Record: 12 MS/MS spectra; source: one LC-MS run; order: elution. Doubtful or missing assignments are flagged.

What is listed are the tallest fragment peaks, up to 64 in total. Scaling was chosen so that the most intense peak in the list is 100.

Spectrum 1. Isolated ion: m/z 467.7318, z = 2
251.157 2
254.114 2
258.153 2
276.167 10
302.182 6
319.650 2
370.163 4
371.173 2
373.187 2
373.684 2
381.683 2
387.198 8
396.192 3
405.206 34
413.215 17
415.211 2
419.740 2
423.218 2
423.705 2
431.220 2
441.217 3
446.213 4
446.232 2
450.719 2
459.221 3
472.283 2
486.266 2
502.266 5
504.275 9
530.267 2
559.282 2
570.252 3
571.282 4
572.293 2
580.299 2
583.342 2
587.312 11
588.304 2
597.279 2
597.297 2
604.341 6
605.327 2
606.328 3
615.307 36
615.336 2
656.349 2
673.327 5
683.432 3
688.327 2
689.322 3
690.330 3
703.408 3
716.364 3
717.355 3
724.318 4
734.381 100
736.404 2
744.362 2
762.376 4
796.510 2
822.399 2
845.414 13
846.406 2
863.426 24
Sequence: unidentified

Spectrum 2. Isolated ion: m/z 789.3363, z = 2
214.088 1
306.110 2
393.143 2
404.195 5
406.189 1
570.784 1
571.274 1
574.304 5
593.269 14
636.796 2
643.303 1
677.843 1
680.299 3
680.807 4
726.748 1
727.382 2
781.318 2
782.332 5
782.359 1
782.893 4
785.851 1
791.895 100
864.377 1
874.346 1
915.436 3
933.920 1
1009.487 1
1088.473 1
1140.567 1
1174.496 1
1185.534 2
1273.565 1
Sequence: W(+31.99)SSPPQC(+57.02)EGLPC(+57.02)K
ID confidence: high
Cleavages seen: 6 of 12 | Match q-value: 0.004 | Order taken from the database: P5-E8, G9-L10, P11-K13
Explained peaks: 404.195 [y3] | 574.304 [y5] | 1088.473 [y9] | 1185.534 [y10] | 593.269 [y10++] | 636.796 [y11++] | 680.299 [y12++] | 306.110 [b2] | 393.143 [b3] | 1174.496 [b10] | 680.807 [y12++ iso1]

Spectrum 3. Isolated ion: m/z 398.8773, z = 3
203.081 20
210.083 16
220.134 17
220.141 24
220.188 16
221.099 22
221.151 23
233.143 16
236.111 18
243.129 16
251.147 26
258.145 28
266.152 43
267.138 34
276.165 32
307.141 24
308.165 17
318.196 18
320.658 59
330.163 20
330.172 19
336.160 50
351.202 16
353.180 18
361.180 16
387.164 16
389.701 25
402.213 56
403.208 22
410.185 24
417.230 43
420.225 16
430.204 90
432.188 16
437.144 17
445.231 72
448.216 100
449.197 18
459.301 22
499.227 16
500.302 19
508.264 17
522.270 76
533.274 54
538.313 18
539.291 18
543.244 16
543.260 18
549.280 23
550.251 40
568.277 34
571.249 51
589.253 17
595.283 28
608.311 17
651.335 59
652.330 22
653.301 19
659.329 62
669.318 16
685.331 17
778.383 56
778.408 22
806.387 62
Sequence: HIGHVDFLEK
ID confidence: high
Cleavages seen: 5 of 9 | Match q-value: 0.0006 | Order taken from the database: H1-I2, G3-H4, L8-K10
Explained peaks: 651.335 [y5] | 251.147 [b2] | 445.231 [b4] | 659.329 [b6] | 330.163 [b6++] | 806.387 [b7] | 258.145 [y2-H2O] | 233.143 [b2-H2O]

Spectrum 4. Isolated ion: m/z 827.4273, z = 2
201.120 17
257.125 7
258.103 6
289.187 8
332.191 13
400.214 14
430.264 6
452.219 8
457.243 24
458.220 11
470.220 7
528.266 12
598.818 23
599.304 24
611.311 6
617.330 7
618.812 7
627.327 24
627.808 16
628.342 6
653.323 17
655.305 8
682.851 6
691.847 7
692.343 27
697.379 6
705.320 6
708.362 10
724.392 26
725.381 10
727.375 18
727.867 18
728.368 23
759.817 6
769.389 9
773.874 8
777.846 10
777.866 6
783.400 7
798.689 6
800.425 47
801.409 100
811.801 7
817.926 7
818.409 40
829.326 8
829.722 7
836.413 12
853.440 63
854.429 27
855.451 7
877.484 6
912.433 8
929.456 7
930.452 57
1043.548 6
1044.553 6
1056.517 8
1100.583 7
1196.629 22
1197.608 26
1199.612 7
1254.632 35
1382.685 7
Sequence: VTAQGPGLEPSGN(+0.98)IANK
ID confidence: high
Cleavages seen: 9 of 16 | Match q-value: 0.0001 | Order taken from the database: V1-T2, P6-G7, P10-S11, G12-I14, A15-K17
Explained peaks: 332.191 [y3] | 617.330 [y6] | 801.409 [y8] | 930.452 [y9] | 1043.548 [y10] | 1197.608 [y12] | 599.304 [y12++] | 1254.632 [y13] | 627.808 [y13++] | 1382.685 [y14] | 691.847 [y14++] | 727.375 [y15++] | 201.120 [b2] | 400.214 [b4] | 457.243 [b5] | 611.311 [b7] | 724.392 [b8] | 853.440 [b9] | 783.400 [y8-H2O] | 912.433 [y9-H2O] | 618.812 [y13-H2O++] | 682.851 [y14-H2O++] | 769.389 [y16-NH3++] | 836.413 [b9-NH3] | 818.409 [p-H2O++] | 257.125 [int(AQG)] | 470.220 [int(PSGN(+0.98)I)] | 1044.553 [y10 iso1]

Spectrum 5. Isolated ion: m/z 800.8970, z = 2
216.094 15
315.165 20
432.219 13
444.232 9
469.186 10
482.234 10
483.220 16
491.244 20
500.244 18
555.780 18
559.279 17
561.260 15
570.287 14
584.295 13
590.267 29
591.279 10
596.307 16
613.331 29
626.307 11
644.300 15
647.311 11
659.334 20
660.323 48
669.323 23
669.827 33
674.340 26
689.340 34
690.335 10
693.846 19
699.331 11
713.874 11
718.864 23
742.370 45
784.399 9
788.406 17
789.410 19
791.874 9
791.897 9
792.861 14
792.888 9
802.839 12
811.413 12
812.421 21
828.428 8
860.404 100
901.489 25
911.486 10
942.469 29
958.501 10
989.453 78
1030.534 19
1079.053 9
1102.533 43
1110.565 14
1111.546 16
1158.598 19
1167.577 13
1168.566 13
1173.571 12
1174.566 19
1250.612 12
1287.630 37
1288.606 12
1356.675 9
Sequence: LDVYLSHNPAGTSVQ
ID confidence: low
Explained peaks: 659.334 [y7] | 491.244 [b4] | 828.428 [b7] | 942.469 [b8] | 1110.565 [b10] | 555.780 [b10++] | 1167.577 [b11] | 584.295 [b11++] | 315.165 [y3-H2O] | 1250.612 [b12-H2O] | 626.307 [b12-NH3++] | 669.323 [b13-H2O++] | 669.827 [b13-NH3++] | 718.864 [b14-H2O++] | 791.897 [p-H2O++]

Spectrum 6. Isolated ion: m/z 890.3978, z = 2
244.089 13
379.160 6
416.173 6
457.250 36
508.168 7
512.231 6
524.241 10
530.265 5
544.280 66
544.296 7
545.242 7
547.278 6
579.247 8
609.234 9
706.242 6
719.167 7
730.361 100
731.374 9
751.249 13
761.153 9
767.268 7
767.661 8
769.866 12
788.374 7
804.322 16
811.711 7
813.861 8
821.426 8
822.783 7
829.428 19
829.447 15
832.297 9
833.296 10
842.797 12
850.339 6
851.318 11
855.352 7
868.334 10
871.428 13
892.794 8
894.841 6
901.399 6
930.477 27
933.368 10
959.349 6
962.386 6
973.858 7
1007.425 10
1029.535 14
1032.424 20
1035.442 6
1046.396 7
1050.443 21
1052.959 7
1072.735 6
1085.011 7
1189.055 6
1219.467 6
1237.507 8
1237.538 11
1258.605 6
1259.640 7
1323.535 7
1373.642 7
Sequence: N(+0.98)QYDNDVTVWSPQGR
ID confidence: high
Lower-ranked matches: NQ(+0.98)YDNDVTVWSPQGR - very low
Cleavages seen: 9 of 14 | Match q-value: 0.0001 | Order taken from the database: N1-Q2, N5-D6, P12-R15
Explained peaks for the first candidate: 457.250 [y4] | 544.280 [y5] | 730.361 [y6] | 829.428 [y7] | 930.477 [y8] | 1029.535 [y9] | 1258.605 [y11] | 1373.642 [y12] | 244.089 [b2] | 751.249 [b6] | 1050.443 [b9] | 1323.535 [b11] | 832.297 [b7-H2O] | 833.296 [b7-NH3] | 933.368 [b8-H2O] | 1032.424 [b9-H2O] | 1219.467 [b10-NH3] | 379.160 [a3] | 508.168 [int(YDND)]

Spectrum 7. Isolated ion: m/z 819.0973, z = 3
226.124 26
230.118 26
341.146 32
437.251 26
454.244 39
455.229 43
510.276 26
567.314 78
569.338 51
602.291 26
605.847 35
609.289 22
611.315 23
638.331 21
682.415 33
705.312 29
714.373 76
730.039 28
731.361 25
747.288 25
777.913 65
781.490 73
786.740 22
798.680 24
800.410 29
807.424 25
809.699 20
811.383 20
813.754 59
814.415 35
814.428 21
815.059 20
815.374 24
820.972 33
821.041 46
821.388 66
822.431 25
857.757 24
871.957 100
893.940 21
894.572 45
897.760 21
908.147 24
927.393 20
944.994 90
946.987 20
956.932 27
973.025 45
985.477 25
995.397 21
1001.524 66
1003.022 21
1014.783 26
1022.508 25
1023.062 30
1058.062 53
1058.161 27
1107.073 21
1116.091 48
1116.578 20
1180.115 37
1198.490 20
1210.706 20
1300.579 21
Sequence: PQDIIFTSGGTESNNLVIHSVVK
ID confidence: high
Cleavages seen: 9 of 22 | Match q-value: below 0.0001 | Order taken from the database: Q2-D3, T7-N15, H19-K23
Explained peaks: 569.338 [y5] | 682.415 [y6] | 781.490 [y7] | 894.572 [y8] | 944.994 [y18++] | 1001.524 [y19++] | 1058.062 [y20++] | 786.740 [y22+++] | 341.146 [b3] | 567.314 [b5] | 714.373 [b6] | 1107.073 [y21-NH3++] | 437.251 [int(VIHS)]

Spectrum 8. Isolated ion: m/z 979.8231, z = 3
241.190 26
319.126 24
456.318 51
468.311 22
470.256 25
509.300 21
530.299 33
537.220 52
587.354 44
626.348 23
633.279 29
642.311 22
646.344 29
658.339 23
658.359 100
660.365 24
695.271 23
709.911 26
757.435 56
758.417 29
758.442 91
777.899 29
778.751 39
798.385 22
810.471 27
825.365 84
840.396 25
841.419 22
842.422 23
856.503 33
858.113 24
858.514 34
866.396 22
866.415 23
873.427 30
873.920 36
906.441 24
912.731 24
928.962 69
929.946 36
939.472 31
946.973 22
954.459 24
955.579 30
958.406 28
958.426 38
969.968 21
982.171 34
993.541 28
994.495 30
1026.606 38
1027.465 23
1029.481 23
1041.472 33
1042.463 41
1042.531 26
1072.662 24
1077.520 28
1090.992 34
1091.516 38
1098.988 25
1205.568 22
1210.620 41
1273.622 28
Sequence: VSDSISAQYPVVDHEFDAVVVGAGGAGLR with a sodium ion in place of a proton (+21.982 Da); the site is not settled
ID confidence: low
Explained peaks: 530.299 [y6] | 658.359 [y8] | 757.435 [y9] | 856.503 [y10] | 955.579 [y11] | 1026.606 [y12] | 777.899 [y16++] | 825.365 [b15++] | 1041.472 [b19++] | 1090.992 [b20++] | 642.311 [b7-H2O]

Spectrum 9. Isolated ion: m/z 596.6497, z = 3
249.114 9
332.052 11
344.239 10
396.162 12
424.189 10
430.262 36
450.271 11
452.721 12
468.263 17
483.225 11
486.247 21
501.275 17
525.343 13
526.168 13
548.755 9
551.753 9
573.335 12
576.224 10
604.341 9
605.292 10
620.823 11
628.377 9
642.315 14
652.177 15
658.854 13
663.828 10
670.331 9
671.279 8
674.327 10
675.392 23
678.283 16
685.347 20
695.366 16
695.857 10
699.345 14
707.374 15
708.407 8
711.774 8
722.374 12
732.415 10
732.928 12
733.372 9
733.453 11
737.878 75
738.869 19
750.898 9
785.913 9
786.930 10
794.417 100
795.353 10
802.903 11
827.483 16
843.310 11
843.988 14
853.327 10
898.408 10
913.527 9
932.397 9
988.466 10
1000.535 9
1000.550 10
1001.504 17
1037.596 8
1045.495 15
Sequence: SILSFFEHFHISPVK
ID confidence: moderate
Explained peaks: 430.262 [y4] | 827.483 [y7] | 620.823 [y10++] | 737.878 [y12++] | 794.417 [y13++] | 695.366 [b6] | 525.343 [y5-H2O] | 685.347 [y11-H2O++] | 785.913 [y13-NH3++]

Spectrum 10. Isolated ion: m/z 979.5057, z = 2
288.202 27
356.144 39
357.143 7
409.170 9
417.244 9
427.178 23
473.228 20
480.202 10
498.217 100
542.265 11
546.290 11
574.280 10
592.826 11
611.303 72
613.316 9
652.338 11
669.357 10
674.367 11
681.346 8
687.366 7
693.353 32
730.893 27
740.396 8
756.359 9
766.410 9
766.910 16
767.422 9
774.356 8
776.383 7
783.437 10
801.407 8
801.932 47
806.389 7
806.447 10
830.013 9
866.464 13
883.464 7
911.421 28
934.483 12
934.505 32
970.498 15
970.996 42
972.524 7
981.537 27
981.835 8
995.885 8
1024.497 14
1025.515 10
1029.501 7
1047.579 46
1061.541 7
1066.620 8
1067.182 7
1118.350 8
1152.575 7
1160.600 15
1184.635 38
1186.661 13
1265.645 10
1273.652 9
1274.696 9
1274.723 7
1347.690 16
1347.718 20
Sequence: (+26.02)-EAEAAIYHLQLFEELR
ID confidence: high
Cleavages seen: 13 of 15 | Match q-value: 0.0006 | Order taken from the database: E1-A2, L15-R16
Explained peaks: 288.202 [y2] | 417.244 [y3] | 546.290 [y4] | 693.353 [y5] | 806.447 [y6] | 934.505 [y7] | 1047.579 [y8] | 1184.635 [y9] | 592.826 [y9++] | 1347.718 [y10] | 674.367 [y10++] | 730.893 [y11++] | 766.410 [y12++] | 801.932 [y13++] | 866.464 [y14++] | 356.144 [b3] | 427.178 [b4] | 498.217 [b5] | 611.303 [b6] | 774.356 [b7] | 911.421 [b8] | 1024.497 [b9] | 1152.575 [b10] | 1265.645 [b11] | 409.170 [b4-H2O] | 480.202 [b5-H2O] | 756.359 [b7-H2O] | 970.498 [p-H2O++] | 970.996 [p-NH3++] | 766.910 [y12++ iso1]

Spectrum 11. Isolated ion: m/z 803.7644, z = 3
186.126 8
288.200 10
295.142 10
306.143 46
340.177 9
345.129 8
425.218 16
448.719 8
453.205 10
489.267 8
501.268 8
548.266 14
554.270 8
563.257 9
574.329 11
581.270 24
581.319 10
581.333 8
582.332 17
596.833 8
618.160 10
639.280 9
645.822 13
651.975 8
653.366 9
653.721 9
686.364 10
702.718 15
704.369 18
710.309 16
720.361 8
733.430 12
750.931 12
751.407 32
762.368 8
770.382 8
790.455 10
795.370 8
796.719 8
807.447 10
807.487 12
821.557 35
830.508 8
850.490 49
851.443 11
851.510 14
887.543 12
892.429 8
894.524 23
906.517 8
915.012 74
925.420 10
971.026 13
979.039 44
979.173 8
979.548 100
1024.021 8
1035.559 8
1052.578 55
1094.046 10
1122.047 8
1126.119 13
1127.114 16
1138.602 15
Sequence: SAFFQESLQNADHLPPILLLR
ID confidence: high
Cleavages seen: 7 of 20 | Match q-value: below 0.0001 | Order taken from the database: S1-A2, S7-L14, P15-L19, L20-R21
Explained peaks: 288.200 [y2] | 821.557 [y7] | 850.490 [y15++] | 915.012 [y16++] | 979.039 [y17++] | 1052.578 [y18++] | 1126.119 [y19++] | 306.143 [b3] | 453.205 [b4] | 581.270 [b5] | 710.309 [b6] | 563.257 [b5-H2O] | 425.218 [a4] | 979.548 [y17++ iso1]

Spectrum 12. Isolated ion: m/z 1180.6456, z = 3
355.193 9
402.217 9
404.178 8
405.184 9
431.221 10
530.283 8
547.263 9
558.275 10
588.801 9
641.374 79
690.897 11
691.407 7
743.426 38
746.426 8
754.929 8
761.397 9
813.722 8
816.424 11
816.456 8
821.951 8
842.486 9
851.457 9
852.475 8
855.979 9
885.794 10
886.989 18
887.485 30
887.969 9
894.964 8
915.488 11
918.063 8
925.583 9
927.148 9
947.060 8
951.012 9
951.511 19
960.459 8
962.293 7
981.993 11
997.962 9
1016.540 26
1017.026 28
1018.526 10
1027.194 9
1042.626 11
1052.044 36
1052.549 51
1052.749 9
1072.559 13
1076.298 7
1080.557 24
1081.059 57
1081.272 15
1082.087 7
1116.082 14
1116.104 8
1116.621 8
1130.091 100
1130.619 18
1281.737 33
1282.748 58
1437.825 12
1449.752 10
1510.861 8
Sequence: LLLADEN(+0.98)GHVGGLNLLAAGAMAGVPAASLVTPADVIK
ID confidence: low
Lower-ranked matches: LLLADENGHVGGLN(+0.98)LLAAGAMAGVPAASLVTPADVIK - very low
Explained peaks for the first candidate: 743.426 [y7] | 842.486 [y8] | 1042.626 [y10] | 1281.737 [y13] | 641.374 [y13++] | 690.897 [y14++] | 1437.825 [y15] | 754.929 [y16++] | 855.979 [y18++] | 851.457 [b17++] | 886.989 [b18++] | 915.488 [b19++] | 951.012 [b20++] | 1016.540 [b21++] | 1052.044 [b22++] | 1080.557 [b23++] | 1130.091 [b24++] | 1449.752 [b31++] | 746.426 [y16-NH3++] | 1116.621 [y24-H2O++] | 887.485 [b18++ iso1] | 951.511 [b20++ iso1] | 1052.549 [b22++ iso1] | 1081.059 [b23++ iso1]

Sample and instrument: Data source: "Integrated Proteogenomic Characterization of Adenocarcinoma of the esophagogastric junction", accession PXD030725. The sample was sourced from Homo sapiens. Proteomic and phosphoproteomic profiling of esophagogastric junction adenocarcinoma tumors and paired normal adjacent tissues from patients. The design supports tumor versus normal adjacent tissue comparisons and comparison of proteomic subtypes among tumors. Digested with trypsin. MS/MS acquired on autoflex.